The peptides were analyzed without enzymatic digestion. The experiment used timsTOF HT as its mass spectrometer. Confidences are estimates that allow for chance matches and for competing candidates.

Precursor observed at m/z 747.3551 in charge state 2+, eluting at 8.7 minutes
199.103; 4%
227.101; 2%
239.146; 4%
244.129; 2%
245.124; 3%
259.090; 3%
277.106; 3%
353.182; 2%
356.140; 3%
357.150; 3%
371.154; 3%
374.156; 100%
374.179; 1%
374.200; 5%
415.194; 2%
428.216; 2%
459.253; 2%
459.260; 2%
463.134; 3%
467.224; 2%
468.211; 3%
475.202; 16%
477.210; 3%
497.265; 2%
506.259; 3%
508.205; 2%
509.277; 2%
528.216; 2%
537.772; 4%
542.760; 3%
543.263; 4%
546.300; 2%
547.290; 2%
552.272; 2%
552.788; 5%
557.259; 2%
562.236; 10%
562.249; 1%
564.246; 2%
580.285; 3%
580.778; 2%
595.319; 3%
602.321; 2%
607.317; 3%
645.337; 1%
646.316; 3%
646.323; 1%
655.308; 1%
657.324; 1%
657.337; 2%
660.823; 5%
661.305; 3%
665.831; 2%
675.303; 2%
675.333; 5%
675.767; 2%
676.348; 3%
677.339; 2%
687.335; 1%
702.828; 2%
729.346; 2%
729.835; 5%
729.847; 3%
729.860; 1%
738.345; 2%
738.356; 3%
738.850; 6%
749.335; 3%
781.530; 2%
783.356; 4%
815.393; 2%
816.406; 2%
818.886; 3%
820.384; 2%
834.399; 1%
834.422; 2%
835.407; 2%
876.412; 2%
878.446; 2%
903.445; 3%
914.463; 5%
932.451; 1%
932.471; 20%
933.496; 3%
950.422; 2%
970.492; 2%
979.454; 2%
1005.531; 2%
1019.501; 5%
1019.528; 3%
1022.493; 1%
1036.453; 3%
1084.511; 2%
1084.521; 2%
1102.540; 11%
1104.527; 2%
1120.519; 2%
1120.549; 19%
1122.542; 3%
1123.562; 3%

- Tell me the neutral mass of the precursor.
  1492.696 Da [(m/z − 1.00728) × 2].

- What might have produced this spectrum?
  {"TGKATSEASVSTPEE": "very strong"}

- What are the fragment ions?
  227.10: internal PE, 259.09: y2-H2O, 277.11: y2, 374.16: y3, 459.25: b5, 475.20: y4, 562.24: y5, 657.32: b7-H2O, 661.31: y6, 675.33: b7, 729.35: b8-NH3, 738.35: p-H2O++, 815.39: b9-H2O, 914.46: b10-H2O, 932.47: b10, 1019.50: b11, 1102.54: b12-H2O, 1120.55: b12

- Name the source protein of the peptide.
  Myosin-binding protein H (Mybph, P70402), residues 2 to 16.

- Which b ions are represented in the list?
  b5, b7, b10, b11 and b12.

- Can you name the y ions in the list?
  y2, y3, y4, y5 and y6.